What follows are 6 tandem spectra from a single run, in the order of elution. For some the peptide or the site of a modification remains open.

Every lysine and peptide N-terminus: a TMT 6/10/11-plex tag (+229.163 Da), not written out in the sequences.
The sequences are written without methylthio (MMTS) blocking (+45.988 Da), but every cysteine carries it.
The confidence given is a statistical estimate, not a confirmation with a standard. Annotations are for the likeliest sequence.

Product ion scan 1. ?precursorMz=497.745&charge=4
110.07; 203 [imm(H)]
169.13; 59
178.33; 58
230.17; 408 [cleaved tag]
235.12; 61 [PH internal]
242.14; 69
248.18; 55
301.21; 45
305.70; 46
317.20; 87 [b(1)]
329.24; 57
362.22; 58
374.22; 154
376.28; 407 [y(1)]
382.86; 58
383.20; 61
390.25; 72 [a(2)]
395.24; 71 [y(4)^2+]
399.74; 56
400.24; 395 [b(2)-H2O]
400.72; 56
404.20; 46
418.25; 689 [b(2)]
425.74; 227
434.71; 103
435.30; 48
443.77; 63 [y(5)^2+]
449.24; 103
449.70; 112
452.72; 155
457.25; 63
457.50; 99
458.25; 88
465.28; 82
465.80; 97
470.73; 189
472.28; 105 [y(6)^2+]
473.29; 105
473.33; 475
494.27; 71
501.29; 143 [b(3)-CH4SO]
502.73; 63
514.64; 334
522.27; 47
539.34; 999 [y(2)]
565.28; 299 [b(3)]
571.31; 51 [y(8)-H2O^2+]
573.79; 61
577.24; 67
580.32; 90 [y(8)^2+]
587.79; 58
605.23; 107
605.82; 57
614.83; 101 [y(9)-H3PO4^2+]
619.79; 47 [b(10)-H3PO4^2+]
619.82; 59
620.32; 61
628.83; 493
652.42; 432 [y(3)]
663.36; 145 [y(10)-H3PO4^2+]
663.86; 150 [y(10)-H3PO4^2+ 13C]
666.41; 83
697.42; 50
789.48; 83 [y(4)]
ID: STM[Oxidation]PS[Phospho]SEGPHIYK
Assignment confidence: 50%
Next best: STM[Oxidation]PSS[Phospho]EGPHIYK [45%]
The peaks do not settle the modification site.

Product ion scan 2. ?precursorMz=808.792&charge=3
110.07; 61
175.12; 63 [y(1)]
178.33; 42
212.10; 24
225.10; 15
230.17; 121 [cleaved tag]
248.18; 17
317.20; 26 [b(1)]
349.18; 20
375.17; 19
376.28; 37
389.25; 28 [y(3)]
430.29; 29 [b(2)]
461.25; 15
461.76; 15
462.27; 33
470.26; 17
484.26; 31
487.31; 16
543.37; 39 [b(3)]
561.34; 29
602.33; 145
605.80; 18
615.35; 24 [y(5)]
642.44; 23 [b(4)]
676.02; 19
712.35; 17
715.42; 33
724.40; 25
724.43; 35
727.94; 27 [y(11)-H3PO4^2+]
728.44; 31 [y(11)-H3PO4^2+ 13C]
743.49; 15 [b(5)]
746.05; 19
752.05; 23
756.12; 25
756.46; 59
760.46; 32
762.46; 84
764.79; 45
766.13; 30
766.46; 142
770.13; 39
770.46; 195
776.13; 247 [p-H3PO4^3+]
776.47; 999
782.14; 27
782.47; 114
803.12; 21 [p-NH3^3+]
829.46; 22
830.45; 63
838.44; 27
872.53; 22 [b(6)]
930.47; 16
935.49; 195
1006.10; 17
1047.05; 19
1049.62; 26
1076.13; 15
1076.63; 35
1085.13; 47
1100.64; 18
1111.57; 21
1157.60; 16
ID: SLLVTELGSS[Phospho]RKPETLR
Assignment confidence: 50%
Next best: SLLVTELGS[Phospho]SRKPETLR [45%]
The peaks do not settle the modification site.
Taxon: Mus musculus

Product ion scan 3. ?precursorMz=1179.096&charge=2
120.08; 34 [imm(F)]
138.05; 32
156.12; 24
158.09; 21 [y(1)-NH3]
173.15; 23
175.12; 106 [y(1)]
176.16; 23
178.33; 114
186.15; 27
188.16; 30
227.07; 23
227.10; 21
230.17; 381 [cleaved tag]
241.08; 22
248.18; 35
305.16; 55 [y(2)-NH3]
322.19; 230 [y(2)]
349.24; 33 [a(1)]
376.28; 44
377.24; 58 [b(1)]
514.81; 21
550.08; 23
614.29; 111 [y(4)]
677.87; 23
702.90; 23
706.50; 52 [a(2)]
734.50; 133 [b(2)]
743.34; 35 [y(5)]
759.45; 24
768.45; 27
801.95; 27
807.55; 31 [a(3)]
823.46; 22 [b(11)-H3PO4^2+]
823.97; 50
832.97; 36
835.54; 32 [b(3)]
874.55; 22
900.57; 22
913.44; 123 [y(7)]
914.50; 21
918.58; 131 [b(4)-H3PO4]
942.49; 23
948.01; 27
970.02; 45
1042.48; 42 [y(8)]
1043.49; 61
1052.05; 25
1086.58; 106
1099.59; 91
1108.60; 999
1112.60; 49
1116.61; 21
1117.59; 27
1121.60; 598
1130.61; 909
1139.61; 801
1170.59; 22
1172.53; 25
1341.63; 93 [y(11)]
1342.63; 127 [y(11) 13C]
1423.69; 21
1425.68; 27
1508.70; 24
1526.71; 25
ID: FKTT[Phospho]GLEEGIEYEFR
Assignment confidence: 98%
Next best: none
Intensity explained: 28%; Cleavages seen: 10 of 14; Taxon: Mus musculus

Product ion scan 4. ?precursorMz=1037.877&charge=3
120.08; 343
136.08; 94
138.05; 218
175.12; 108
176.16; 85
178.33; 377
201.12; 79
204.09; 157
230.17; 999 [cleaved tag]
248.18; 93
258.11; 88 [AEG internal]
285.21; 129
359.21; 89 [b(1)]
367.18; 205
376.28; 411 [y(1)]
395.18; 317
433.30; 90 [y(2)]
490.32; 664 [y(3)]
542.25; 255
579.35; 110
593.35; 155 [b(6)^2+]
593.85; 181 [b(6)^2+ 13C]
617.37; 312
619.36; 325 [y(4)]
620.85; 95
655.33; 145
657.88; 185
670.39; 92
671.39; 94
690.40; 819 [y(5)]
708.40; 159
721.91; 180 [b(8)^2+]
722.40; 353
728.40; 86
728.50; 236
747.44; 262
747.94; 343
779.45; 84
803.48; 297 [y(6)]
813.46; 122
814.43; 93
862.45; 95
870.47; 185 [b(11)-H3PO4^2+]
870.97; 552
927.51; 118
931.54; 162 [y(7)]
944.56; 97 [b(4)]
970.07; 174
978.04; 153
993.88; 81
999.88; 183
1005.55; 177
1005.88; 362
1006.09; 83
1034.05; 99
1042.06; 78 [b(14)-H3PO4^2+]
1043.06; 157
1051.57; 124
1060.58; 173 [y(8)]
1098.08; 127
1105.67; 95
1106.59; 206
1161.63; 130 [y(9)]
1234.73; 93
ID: ENKNLQQEIS[Phospho]DLTEQIAEGGK
Assignment confidence: 99%
Next best: none
Intensity explained: 39%; Cleavages seen: 13 of 20

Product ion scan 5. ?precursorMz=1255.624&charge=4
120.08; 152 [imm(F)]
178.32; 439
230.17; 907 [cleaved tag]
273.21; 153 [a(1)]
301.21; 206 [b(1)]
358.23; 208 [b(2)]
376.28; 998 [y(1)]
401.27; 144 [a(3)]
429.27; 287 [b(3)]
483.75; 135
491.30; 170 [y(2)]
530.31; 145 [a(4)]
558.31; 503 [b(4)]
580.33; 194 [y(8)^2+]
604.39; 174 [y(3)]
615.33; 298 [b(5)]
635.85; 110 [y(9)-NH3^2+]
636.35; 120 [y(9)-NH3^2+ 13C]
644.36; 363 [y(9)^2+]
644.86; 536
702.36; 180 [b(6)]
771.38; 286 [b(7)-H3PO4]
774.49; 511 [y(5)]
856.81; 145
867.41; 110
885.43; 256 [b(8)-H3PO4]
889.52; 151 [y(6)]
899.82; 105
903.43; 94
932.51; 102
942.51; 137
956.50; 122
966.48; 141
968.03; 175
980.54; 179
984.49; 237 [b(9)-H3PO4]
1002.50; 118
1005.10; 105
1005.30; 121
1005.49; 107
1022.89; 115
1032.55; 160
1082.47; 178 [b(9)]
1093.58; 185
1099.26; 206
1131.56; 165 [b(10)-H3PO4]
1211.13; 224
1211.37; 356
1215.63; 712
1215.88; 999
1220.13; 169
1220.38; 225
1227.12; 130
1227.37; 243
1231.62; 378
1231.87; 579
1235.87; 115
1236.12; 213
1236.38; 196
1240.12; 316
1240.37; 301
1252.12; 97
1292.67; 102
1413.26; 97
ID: AGAEGSS[Phospho]NVFSM[Oxidation]FDQTQIQEFKEAFTVIDQNRDGIIDK
Assignment confidence: 75%
Next best: AGAEGS[Phospho]SNVFSM[Oxidation]FDQTQIQEFKEAFTVIDQNRDGIIDK [5%]
The peaks do not settle the modification site.

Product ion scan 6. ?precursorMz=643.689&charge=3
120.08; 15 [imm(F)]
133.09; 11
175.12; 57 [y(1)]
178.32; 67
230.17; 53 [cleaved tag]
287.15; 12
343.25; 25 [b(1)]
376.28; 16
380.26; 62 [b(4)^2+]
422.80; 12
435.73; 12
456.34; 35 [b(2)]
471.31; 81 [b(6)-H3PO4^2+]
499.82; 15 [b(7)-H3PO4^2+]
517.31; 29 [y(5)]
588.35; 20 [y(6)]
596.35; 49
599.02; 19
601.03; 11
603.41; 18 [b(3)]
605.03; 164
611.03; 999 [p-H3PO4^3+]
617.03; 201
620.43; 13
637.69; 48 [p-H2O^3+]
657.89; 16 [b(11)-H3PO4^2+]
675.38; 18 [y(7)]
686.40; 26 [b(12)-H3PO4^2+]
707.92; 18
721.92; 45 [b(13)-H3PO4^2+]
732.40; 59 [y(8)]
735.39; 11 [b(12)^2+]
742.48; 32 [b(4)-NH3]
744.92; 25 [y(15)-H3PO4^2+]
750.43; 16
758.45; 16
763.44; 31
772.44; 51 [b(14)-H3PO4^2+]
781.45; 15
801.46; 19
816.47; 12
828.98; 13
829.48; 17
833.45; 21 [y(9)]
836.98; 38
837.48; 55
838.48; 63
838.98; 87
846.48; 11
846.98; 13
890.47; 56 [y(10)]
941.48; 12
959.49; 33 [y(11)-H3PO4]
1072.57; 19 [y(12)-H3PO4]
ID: IIFRLS[Phospho]GTGSAGATIR
Assignment confidence: 99%
Next best: none
Intensity explained: 65%; Cleavages seen: 12 of 15; Taxon: Mus musculus

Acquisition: The origin of the sample is Mus musculus. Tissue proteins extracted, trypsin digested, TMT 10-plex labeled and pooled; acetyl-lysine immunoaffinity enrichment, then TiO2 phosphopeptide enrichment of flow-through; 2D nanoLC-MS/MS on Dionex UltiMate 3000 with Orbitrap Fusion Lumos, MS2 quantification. Protein cleavage by trypsin. Recorded on Orbitrap Fusion Lumos.